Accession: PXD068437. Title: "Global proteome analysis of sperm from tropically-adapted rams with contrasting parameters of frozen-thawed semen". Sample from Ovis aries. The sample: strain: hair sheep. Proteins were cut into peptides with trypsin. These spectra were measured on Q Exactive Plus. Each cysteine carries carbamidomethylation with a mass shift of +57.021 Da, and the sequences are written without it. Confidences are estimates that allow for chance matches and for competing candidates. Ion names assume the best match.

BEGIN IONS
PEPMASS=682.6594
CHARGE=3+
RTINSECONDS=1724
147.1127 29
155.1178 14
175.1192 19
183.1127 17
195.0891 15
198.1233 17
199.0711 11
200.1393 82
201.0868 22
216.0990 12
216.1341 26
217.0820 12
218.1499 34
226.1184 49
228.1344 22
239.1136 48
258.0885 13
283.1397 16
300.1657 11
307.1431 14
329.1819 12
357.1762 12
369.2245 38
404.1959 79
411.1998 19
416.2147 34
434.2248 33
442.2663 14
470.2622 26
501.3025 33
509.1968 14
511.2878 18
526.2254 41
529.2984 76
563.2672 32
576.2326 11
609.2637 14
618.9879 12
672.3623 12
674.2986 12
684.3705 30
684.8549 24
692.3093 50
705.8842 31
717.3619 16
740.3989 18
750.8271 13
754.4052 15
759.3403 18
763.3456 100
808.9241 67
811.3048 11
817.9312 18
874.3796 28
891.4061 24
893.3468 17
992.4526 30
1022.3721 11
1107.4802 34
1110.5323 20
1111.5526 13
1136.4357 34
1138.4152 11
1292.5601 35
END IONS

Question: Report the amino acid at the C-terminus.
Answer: It is lysine (K).

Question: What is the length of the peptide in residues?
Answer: 19 residues.

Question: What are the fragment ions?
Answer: 147.1127 (y1+); 218.1499 (y2+); 434.2248 (y4+); 563.2672 (y5+); 692.3093 (y6+); 763.3456 (y7+); 891.4061 (y8+); 992.4526 (y9+); 1107.4802 (y10+); 1292.5601 (y12+); 759.3403 (y14++); 216.1341 (b2+); 416.2147 (b4+); 529.2984 (b5+); 754.4052 (b7+); 200.1393 (y2-H2O+); 329.1819 (y3-H2O+); 674.2986 (y6-H2O+); 874.3796 (y8-NH3+); 609.2637 (y11-H2O++); 750.8271 (y14-NH3++); 198.1233 (b2-H2O+); 511.2878 (b5-H2O+); 501.3025 (a5+); 199.0711 (int. DT-H2O); 201.0868 (int. AE); 217.0820 (int. DT); 226.1184 (int. PQ); 283.1397 (int. PQG); 411.1998 (int. PQGQ); 442.2663 (int. KAEI); 526.2254 (int. PQGQD)

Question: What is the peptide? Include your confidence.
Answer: SKAEIPQGQDTQAEESEAK (0.99)

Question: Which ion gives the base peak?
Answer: That's y7+ at m/z 763.3456, in other words the last 7 residues (AEESEAK), charge 1+.